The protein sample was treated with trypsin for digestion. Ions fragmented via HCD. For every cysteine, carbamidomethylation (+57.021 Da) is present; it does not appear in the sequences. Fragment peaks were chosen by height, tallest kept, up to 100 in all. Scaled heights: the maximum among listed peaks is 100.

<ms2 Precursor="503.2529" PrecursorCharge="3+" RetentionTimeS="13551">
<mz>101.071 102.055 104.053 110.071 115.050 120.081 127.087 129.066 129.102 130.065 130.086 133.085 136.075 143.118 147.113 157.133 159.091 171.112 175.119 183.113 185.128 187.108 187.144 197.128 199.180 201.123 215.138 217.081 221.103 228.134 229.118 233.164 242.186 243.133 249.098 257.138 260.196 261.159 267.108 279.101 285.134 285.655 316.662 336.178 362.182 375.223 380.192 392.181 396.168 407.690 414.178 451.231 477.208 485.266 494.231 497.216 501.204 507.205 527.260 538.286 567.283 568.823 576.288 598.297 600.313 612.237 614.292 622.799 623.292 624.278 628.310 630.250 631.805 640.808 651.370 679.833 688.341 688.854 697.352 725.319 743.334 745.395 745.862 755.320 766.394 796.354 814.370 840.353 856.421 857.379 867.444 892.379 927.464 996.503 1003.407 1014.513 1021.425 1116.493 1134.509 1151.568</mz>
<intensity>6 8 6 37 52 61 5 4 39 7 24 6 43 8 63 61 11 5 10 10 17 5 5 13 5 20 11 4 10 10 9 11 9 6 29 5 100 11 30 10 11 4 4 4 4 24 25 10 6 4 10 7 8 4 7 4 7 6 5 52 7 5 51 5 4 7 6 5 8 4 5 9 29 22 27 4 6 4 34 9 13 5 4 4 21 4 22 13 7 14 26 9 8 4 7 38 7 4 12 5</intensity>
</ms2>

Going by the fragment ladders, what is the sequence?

In neutral form, the 3+ precursor at m/z 503.2529 has a mass of 1506.737 Da.

Start at 19.018 (water plus a proton) and follow the y series from the C-terminus:
y1 147.113: +128.095 = K
y2 260.196: +113.083 = L/I
y3 375.223: +115.027 = D
y4 538.286: +163.063 = Y
y5 651.370: +113.084 = L/I
y6 766.394: +115.024 = D
y7 867.444: +101.050 = T
y8 1014.513: +147.069 = F
y9 1151.568: +137.055 = H
Subtracting the last y ion from MH+: 356.18 = an unassigned stretch

Reading the b ions from the N-terminus, with a proton (1.007) as the start:
b 115.050: +114.043 = a gap consistent with N, or G + G
b 228.134: +113.084 = L/I
b 494.231: +266.097 = a gap consistent with E + H
b 857.379: +363.148 = an unassigned stretch

b 228.134 plus y 1151.568 differs from the neutral mass plus two protons by 129.05 = E

Reading, N- to C-terminus: [114.043]LEHFTDLYDLK (unresolved stretches are given as masses). Any L could be I.

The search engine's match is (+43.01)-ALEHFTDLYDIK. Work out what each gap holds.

114.043: (+43.01)-A, 114.043 by calculation
Whole peptide: calculated 1506.735 Da, measured 1506.737.

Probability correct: 99%
Annotated peaks:
102.055  imm(E)
110.071  imm(H)
115.050  b1
120.081  imm(F)
129.102  y1-18
130.086  y1-17
136.075  imm(Y)
147.113  y1
201.123  int(DL-28)
215.138  int(LE-28)
217.081  int(TD)
228.134  b2
229.118  int(DL)
242.186  y2-18
243.133  int(LE)
249.098  int(EH-18)
257.138  int(HF-28)
260.196  y2
267.108  int(EH)
285.134  int(HF)
362.182  int(LEH-18)
375.223  y3
380.192  int(LEH)
392.181  int(DLY)
396.168  int(EHF-18)
414.178  int(EHF)
494.231  b4
501.204  int(HFTD)
507.205  int(DLYD)
527.260  int(LEHF)
538.286  y4
567.283  y9-18(2+)
576.288  y9(2+)
623.292  b5-18
631.805  y10-18(2+)
640.808  y10(2+)
651.370  y5
688.341  y11-18(2+)
697.352  y11(2+)
766.394  y6
857.379  b7
867.444  y7
996.503  y8-18
1014.513  y8
1151.568  y9